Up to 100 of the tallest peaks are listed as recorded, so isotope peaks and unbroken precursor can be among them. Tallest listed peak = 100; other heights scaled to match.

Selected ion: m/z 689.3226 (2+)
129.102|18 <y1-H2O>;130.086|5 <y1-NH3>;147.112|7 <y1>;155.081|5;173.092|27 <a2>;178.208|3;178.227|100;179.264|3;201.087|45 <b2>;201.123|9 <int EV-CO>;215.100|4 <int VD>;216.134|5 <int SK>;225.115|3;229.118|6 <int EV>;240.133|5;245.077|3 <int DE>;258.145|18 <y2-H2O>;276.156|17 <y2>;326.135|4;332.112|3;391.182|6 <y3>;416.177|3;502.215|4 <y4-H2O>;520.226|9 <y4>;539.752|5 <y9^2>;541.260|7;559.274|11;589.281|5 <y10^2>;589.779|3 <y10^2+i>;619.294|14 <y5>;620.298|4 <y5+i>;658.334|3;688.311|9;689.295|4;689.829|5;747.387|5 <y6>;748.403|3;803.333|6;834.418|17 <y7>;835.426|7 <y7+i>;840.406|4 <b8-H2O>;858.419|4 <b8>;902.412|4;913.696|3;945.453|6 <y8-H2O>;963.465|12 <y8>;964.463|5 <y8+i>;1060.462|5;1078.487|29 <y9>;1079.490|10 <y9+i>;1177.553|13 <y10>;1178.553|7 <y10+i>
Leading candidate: AEVDESKVEDEK
Confidence in the match: 0.99
Close rivals: n/a
Modified residues: none | Chemical formula: C56H92N14O26 | Calculated monoisotopic mass: 1376.6307 Da | Intensity explained: 64% | Bonds covered: 10 of 11 | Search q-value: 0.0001 | Order not fixed by the main ion series: A1-E2

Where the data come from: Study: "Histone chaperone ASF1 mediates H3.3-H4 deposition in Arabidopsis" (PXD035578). Sample species: Arabidopsis thaliana. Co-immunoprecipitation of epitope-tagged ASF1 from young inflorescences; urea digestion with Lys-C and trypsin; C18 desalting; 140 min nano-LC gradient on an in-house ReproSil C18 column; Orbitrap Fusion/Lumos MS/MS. The sample: strain: Col-0; method: IP-MS, 140 min gradient, Orbitrap. Cleavage enzyme: trypsin. Which fragmentation method? HCD.